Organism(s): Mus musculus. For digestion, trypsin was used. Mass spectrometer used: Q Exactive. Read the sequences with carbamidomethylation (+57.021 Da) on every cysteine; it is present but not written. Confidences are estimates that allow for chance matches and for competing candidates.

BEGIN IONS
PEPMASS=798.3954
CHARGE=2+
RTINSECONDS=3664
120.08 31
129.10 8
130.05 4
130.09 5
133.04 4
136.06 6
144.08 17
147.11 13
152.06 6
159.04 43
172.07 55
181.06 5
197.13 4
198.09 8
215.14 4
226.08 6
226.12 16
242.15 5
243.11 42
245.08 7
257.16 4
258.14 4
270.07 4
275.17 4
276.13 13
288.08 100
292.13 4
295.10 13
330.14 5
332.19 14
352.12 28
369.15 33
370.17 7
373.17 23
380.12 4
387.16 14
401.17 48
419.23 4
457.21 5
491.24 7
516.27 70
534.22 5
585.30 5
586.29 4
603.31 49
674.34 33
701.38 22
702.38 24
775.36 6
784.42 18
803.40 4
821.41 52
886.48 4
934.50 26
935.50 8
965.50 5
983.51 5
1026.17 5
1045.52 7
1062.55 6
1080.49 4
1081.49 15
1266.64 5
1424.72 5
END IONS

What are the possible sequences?
* (+43.01)-QASGFQLFASPSGQK 90%

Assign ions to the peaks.
120.08	F immonium
129.10	y1-H2O
130.09	y1-NH3
144.08	a1
147.11	y1
172.07	b1
226.08	b2-NH3
242.15	int. QL
243.11	b2
257.16	y2-H2O
258.14	y2-NH3
275.17	y2
276.13	int. FQ
292.13	int. SGF
330.14	b3
332.19	y3
369.15	b4-H2O
370.17	int. PSGQ
387.16	b4
419.23	y4
516.27	y5
534.22	b5
585.30	y6-H2O
603.31	y6
674.34	y7
775.36	b7
803.40	y8-H2O
821.41	y8
934.50	y9
1045.52	y10-NH3
1062.55	y10
1266.64	y12
1424.72	y14

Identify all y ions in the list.
y1, y2, y3, y4, y5, y6, y7, y8, y9, y10, y12 and y14.

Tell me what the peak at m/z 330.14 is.
For m/z 330.14, the assignment is b3: the first 3 residues (QAS), charge 1+.

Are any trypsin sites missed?
The peptide contains none.

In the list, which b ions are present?
b1, b2, b3, b4, b5 and b7.